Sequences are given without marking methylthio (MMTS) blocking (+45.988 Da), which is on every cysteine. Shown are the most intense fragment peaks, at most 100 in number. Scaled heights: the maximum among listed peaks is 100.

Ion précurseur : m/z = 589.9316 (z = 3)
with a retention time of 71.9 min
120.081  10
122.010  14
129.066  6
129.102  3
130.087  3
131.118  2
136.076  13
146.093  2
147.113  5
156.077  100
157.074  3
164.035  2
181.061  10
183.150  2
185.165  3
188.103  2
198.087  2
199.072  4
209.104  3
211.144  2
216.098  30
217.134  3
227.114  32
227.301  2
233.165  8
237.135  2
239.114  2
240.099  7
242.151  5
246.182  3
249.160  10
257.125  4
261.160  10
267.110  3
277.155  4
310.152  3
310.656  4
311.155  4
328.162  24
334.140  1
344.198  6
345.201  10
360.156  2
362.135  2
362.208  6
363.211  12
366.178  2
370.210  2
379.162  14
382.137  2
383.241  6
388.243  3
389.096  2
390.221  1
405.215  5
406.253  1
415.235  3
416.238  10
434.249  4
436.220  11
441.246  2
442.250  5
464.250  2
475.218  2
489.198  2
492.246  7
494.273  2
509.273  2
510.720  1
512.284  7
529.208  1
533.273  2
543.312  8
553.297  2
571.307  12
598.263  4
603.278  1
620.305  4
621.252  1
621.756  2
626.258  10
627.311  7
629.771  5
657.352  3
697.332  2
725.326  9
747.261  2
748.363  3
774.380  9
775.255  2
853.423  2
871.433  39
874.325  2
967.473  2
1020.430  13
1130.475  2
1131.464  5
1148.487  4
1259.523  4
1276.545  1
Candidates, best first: {"SQYLQQCPFDEHVK": "secure"}
Molecular formula: C77H114N20O24S2; Theoretical neutral mass: 1766.7756 Da; Error: -1.5 ppm; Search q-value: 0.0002; Precursor neutral mass: 1766.773 Da; Residues whose order the peaks leave open: S1-Q2
Fragment assignments: 120.081 = Imm-F; 129.102 = y1-H2O; 130.087 = y1-NH3; 136.076 = Imm-Y; 147.113 = y1; 188.103 = a2; 198.087 = b2-H2O; 199.072 = b2-NH3; 216.098 = b2; 246.182 = y2; 360.156 = PFD internal; 362.135 = b3-NH3; 366.178 = EHV internal; 370.210 = LQQ internal; 379.162 = b3; 382.137 = DEH internal; 383.241 = y3; 405.215 = QYL internal; 436.220 = y7²⁺; 464.250 = a4; 475.218 = b4-NH3; 489.198 = PFDE internal; 492.246 = b4; 494.273 = y4-H2O; 510.720 = y8²⁺; 512.284 = y4; 529.208 = FDEH internal; 533.273 = QYLQ internal; 603.278 = b5-NH3; 620.305 = b5; 626.258 = PFDEH internal; 627.311 = y5; 629.771 = y10-H2O²⁺; 725.326 = PFDEHV internal; 748.363 = b6; 774.380 = y6; 853.423 = y7-H2O; 871.433 = y7; 1020.430 = y8; 1130.475 = y9-H2O; 1131.464 = y9-NH3; 1148.487 = y9; 1259.523 = y10-NH3; 1276.545 = y10

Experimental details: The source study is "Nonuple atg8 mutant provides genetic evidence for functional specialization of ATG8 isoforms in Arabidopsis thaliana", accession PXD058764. Origin (species): Arabidopsis thaliana. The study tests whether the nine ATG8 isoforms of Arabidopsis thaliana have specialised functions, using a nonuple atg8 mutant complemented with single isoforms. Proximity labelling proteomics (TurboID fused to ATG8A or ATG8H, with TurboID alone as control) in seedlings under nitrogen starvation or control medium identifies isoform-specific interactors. Sample details: strain: Col-0; material: seedlings, 7-day-old; extract: streptavidin pull-down of biotinylated proteins, on-bead trypsin digest. The peptides come from proteins digested with trypsin. The spectra come from Orbitrap Exploris 480, and fragmentation was by HCD.